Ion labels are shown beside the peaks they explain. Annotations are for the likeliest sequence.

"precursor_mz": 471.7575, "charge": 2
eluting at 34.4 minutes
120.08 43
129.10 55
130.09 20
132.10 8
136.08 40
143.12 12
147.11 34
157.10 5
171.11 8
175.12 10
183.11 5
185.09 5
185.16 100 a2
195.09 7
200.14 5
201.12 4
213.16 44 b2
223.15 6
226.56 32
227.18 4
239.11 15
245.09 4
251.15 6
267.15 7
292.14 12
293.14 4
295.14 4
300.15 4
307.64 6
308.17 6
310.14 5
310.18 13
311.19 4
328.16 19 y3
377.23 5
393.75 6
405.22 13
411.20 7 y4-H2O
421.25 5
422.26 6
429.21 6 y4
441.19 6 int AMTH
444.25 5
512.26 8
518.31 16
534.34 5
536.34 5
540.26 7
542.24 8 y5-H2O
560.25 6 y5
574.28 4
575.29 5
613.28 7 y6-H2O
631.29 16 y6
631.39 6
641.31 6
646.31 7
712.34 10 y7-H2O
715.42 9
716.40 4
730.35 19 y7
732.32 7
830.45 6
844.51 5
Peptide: VIVAMTHTA (almost certain)
Modifications: none; Formula: C41H71N11O12S; Theoretical neutral mass: 941.5004 Da; Precursor error: +0.0 ppm; Bond coverage: 5 of 8; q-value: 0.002; Source protein: 3-oxoacid CoA-transferase, B subunit (Ferpe_0537, H9UAY2); Protein's organism: Fervidobacterium pennivorans; Observed mass: 941.500 Da

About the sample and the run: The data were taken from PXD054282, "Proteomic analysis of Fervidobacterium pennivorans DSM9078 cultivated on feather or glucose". Sample origin: Fervidobacterium pennivorans DSM 9078. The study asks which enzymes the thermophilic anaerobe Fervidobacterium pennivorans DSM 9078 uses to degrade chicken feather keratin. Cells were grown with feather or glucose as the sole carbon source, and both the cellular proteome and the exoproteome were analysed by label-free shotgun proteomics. Experimental condition: strain: DSM 9078; genome: CP003260. Cleaved with trypsin. These spectra were measured on Orbitrap Exploris 480.